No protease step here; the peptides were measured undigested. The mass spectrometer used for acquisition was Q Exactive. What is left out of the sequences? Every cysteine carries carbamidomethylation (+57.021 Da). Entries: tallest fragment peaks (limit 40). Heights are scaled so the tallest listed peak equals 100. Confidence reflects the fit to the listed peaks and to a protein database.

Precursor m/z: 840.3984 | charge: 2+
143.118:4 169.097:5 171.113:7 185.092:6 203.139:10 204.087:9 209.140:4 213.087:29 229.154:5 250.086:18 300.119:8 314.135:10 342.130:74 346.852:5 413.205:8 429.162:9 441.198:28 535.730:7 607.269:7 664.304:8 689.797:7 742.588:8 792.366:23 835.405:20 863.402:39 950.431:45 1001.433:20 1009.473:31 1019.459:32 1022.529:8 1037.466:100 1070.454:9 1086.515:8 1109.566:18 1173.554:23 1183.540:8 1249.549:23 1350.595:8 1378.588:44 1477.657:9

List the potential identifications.
ENRTYQASSPDEVAL
Estimated confidence: 99%

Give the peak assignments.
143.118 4 internal VA-CO
169.097 5 unassigned
171.113 7 internal VA
185.092 6 internal SP
203.139 10 y2
204.087 9 unassigned
209.140 4 unassigned
213.087 29 internal PD
229.154 5 unassigned
250.086 18 unassigned
300.119 8 internal SPD
314.135 10 unassigned
342.130 74 internal PDE
346.852 5 unassigned
413.205 8 unassigned
429.162 9 internal SPDE
441.198 28 internal PDEV
535.730 7 unassigned
607.269 7 unassigned
664.304 8 b5
689.797 7 b12^2
742.588 8 unassigned
792.366 23 b6
835.405 20 a7
863.402 39 b7
950.431 45 b8
1001.433 20 unassigned
1009.473 31 a9
1019.459 32 b9-H2O
1022.529 8 unassigned
1037.466 100 b9
1070.454 9 unassigned
1086.515 8 unassigned
1109.566 18 unassigned
1173.554 23 unassigned
1183.540 8 unassigned
1249.549 23 b11
1350.595 8 a12
1378.588 44 b12
1477.657 9 b13

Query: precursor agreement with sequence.
Calc. m/z 840.3972, error +1.4 ppm.

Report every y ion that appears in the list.
y2.